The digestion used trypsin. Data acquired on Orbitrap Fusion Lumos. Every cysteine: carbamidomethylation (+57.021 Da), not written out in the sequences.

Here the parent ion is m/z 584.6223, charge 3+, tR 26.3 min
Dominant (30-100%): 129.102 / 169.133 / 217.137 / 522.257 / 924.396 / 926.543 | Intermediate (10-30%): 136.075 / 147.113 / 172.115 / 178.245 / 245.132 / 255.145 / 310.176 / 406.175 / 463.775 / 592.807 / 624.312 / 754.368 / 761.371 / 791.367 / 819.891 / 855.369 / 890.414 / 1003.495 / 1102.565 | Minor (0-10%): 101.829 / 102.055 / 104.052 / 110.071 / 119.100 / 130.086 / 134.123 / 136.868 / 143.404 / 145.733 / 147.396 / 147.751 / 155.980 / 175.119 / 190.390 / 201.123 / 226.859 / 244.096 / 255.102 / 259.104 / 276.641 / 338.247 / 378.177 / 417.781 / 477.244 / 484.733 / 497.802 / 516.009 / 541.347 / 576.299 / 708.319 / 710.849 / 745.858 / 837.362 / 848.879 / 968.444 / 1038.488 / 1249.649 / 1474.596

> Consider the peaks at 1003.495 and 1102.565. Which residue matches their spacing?
Gap: 99.070 | Match: valine (V) | Residue mass: 99.068

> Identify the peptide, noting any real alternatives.
IMSGNFVLEHPEHNK, 0.99

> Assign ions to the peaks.
- Imm-E, 102.055
- Imm-M, 104.052
- Imm-H, 110.071
- y1-H2O, 129.102
- y1-NH3, 130.086
- y1, 147.113
- a2, 217.137
- b2, 245.132
- internal SGN, 259.104
- internal SGNF, 406.175
- internal LEHP, 477.244
- y5, 624.312
- y12^2, 710.849
- y13-NH3^2, 745.858
- y13^2, 754.368
- y6, 761.371
- y14^2, 819.891
- y7, 890.414
- y8, 1003.495
- y9, 1102.565
- y10, 1249.649
Another precursor seems to contribute: MLSEADPDYK (2+), giving y2 310.176, y4 522.257, y6 708.319, y7 837.362, y8 924.396